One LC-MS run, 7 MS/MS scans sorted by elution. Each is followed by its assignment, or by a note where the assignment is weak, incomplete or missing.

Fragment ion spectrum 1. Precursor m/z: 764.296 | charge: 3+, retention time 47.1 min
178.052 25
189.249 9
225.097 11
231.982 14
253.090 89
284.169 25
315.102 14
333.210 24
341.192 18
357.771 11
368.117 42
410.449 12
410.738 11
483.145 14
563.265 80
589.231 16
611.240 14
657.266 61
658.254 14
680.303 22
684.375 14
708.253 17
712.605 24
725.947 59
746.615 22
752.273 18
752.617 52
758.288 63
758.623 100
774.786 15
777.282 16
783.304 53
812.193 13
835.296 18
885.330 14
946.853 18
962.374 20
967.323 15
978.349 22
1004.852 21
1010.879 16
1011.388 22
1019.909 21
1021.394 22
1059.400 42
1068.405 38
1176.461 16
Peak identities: y2 +KH[+57.0215] at 341.192, y5 +HSD at 680.303, y9 at 1176.461, y10++ +H at 657.266, y12++ +HD at 783.304, y15++ +DKD at 962.374, y16++ +D at 1019.909, y17+++ +H at 725.947, b2 +DH at 253.090, b3 +D at 368.117, b4 +D at 483.145, b5 +K at 611.240, b8 +DHD at 978.349, y8-H2O at 1021.394, y12-NH3++ at 774.786, y16-H2O++ at 1010.879, y16-NH3++ at 1011.388, b6-H2O at 708.253, b16-NH3++ at 967.323, a2 at 225.097, precursor-H2O+++ at 758.288, precursor-NH3+++ at 758.623
Best candidate: DHDDKDHDHHDEDHSDKH[+57.0215]
Confidence: very low
Alternatives: DHDDKDHDHHDEDH[+57.0215]SDKH (very low); DHDDKDHDHHDEDHSDK[+57.0215]H (very low); DHDDKDHDHH[+57.0215]DEDHSDKH (very low)
The doubt is over which residue is modified.

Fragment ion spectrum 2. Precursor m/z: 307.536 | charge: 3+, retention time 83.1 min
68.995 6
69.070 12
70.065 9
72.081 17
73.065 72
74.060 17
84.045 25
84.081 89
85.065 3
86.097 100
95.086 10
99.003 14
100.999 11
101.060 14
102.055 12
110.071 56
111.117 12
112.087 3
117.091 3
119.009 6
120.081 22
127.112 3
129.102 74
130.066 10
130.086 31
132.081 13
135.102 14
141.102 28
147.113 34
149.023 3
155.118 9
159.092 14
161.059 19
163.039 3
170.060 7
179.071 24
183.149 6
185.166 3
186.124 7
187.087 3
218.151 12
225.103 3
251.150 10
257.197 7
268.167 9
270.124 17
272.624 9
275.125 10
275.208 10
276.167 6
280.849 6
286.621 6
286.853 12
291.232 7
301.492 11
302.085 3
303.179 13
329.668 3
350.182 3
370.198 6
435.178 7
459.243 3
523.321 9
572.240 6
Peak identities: no assignments
Best candidate: no peptide assigned

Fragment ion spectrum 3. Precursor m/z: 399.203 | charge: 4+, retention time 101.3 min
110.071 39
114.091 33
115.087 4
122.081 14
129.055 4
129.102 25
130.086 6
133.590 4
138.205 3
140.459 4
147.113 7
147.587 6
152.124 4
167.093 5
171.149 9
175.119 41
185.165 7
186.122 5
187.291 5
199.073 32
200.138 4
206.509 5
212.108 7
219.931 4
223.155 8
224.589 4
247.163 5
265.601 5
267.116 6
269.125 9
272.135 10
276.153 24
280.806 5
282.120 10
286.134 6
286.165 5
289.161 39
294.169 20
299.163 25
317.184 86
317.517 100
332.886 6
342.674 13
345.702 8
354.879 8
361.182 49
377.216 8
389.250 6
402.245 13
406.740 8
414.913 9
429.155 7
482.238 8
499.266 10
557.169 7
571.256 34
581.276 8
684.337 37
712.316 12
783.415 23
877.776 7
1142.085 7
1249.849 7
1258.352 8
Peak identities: y1 +R at 175.119, y4 +SH[+57.0215]D at 571.256, y4++ at 286.134, y5 +I at 684.337, y5++ at 342.674, y6 +V at 783.415, b2 +RH at 294.169, b2++ at 147.587, b3++ +E at 212.108, b5 +GT at 581.276, b6 +M at 712.316, y2-H2O at 272.135, b2-H2O at 276.153, Imm-H at 110.071
Best candidate: RHEGTMVVISH[+57.0215]DR
Confidence: moderate

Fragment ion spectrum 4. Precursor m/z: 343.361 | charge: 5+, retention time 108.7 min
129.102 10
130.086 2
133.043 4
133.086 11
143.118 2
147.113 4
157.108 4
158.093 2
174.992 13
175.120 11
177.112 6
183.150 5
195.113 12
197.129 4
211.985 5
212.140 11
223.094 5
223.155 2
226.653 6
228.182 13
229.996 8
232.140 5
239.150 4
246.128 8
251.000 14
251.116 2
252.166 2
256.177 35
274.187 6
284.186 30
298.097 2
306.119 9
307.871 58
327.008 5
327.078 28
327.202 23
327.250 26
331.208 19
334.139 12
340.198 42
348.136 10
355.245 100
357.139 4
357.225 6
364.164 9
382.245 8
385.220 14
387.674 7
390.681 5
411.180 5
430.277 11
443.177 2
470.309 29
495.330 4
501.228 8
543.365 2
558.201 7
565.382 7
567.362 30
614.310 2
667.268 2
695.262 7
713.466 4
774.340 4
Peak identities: y1 +K at 147.113, y3 +C[+57.0215]G at 364.164, y4 +H at 501.228, y4++ at 251.116, y5 +L at 614.310, y6 +C[+57.0215] at 774.340, y6++ at 387.674, b5++ at 357.139, y1-H2O at 129.102, y1-NH3 at 130.086, b2-H2O at 306.119, b3-H2O at 443.177, b4-H2O at 558.201, b5-H2O at 695.262, b5-H2O++ at 348.136, Imm-C(cam) at 133.043
Best candidate: EH[+57.0215]HDHIIC[+57.0215]LHC[+57.0215]GK
Confidence: very low
Alternatives: E[+57.0215]HHDHIIC[+57.0215]LHC[+57.0215]GK (very low); [+57.0215]-EHHDHIIC[+57.0215]LHC[+57.0215]GK (very low)
The doubt is over which residue is modified.

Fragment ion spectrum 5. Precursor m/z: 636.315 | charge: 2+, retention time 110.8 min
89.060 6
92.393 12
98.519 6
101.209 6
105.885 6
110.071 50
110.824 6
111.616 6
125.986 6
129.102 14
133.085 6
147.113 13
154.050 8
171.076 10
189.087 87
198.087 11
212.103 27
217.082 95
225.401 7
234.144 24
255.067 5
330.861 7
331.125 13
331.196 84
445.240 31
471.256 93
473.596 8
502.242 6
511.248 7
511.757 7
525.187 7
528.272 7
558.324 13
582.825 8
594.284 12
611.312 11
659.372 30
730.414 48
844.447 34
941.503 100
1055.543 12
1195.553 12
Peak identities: y1 +K at 147.113, y2 +S at 234.144, y3 +P at 331.196, y4 +N at 445.240, y5 +L at 558.324, y6 +T at 659.372, y7 +A at 730.414, y8 +N at 844.447, y9 +P at 941.503, y9++ at 471.256, y10 +N at 1055.543, y10++ at 528.272, b2 +SE at 217.082, b3 +N at 331.125, y1-H2O at 129.102, b5-NH3 at 525.187, a2 at 189.087, int(NP) at 212.103, int(PNATLN) at 611.312
Best candidate: SENPNATLNPSK
Confidence: very high
Modifications: none
Theoretical neutral mass: 1270.6153 Da
Intensity explained: 77%
Backbone bonds with an ion: 10 of 11
Residues the ladder does not order: S1-E2

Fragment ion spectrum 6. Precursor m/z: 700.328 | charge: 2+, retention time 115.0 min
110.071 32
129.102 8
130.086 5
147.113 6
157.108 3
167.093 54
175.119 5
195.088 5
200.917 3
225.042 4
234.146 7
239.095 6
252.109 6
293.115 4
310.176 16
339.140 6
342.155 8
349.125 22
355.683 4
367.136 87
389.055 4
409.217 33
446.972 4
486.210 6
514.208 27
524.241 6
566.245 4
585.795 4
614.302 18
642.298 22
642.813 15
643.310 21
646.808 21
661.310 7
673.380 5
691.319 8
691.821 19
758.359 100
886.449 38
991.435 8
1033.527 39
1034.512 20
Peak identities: y1 +R at 175.119, y3 +FS at 409.217, y4 +D at 524.241, y5 +H at 661.310, y6 +P at 758.359, y7 +K at 886.449, y8 +F at 1033.527, y9++ +H[+57.0215] at 614.302, y10++ +G at 642.813, b3 +DGH[+57.0215] at 367.136, b4 +F at 514.208, b5 +K at 642.298, b8 +PHD at 991.435, y1-H2O at 157.108, b3-H2O at 349.125, a3 at 339.140, a4 at 486.210, precursor-H2O++ at 691.319, precursor-NH3++ at 691.821, int(GH[+57.0215]) at 252.109, int(H[+57.0215]F) at 342.155, Imm-H at 110.071, y10++ 13C at 643.310
Best candidate: DGH[+57.0215]FKPHDFSR
Confidence: low
Alternatives: [+57.0215]-DGHFKPHDFSR (very low); D[+57.0215]GHFKPHDFSR (very low)
The doubt is over which residue is modified.

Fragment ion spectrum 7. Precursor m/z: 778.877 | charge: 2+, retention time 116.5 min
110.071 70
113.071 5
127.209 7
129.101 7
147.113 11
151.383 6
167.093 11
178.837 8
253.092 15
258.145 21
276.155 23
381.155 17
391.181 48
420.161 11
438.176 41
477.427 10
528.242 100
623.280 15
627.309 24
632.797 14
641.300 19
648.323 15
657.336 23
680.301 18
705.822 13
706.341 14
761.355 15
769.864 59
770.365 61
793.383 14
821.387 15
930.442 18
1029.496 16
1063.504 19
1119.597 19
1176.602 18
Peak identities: y1 +K at 147.113, y2 +E at 276.155, y3 +D at 391.181, y4 +H at 528.242, y5 +V at 627.309, y6 +H[+57.0215] at 821.387, y8 +EI at 1063.504, y9 +L at 1176.602, y10++ +H at 657.336, b3 +ENH at 381.155, b5 +LE at 623.280, b7 +IH[+57.0215] at 930.442, b8 +V at 1029.496, b10++ +HD at 641.300, b11++ +E at 705.822, y1-H2O at 129.101, y2-H2O at 258.145, y10-H2O++ at 648.323, b10-NH3++ at 632.797, precursor-H2O++ at 769.864, precursor-NH3++ at 770.365, int(HD) at 253.092, Imm-H at 110.071
Best candidate: ENHLEIH[+57.0215]VHDEK
Confidence: low
Alternatives: ENH[+57.0215]LEIHVHDEK (very low)
The doubt is over which residue is modified.

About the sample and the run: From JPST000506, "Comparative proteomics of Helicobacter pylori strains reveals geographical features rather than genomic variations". Conditions of this sample: organism: Helicobacter pylori. Proteins were cut into peptides with trypsin.